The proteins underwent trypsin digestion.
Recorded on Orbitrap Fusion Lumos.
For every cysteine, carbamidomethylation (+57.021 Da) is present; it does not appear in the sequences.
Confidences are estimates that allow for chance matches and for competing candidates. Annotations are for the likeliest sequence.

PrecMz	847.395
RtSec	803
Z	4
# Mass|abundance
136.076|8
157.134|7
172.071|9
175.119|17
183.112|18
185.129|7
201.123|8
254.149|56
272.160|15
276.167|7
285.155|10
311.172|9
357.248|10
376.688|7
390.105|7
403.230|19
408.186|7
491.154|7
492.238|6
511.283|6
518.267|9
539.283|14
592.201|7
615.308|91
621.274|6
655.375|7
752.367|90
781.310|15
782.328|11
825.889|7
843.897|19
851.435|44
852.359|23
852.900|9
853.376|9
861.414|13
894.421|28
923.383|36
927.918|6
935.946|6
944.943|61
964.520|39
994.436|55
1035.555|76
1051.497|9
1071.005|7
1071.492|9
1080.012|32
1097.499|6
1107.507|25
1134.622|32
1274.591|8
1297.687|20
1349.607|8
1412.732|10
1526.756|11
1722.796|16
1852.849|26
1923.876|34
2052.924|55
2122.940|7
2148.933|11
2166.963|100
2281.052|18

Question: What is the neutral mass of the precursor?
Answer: In daltons, 3385.551, from (m/z − 1.00728) × 4.

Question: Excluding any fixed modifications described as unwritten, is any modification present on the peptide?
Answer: Nope.

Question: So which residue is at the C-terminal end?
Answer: It is arginine (R).

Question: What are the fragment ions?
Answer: 175.119 is y1 +R | 276.167 is y2 +T | 492.238 is y4 +SE | 621.274 is y5 +E | 781.310 is y6 +C | 852.359 is y7 +A | 923.383 is y8 +A | 994.436 is y9 +A | 1107.507 is y10 +L | 172.071 is b2 +NG | 1349.607 is b12 | 825.889 is b15^2 +LTS | 861.414 is b16^2 +A | 1852.849 is b17 +M | 1923.876 is b18 +A | 2052.924 is b19 +E | 2166.963 is b20 +N | 1071.492 is b30^3 | 1097.499 is b10-18 | 852.900 is b16-17^2 | 2148.933 is b20-18

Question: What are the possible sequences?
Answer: NGMEMTRPTPPHLTSAMAENILAAACESETR
Chance of being right: 99%
Alternatives: n/a

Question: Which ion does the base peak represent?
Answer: The ion b20 gives the peak at m/z 2166.963; it corresponds to the first 20 residues (NGMEMTRPTPPHLTSAMAEN), charge 1+.

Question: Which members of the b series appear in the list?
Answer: b2, b12, b15, b16, b17, b18, b19, b20 and b30.

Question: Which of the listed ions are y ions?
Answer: y1, y2, y4, y5, y6, y7, y8, y9 and y10.

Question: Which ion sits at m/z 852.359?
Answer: Assignment for m/z 852.359: y7, i.e. the last 7 residues (ACESETR), charge 1+.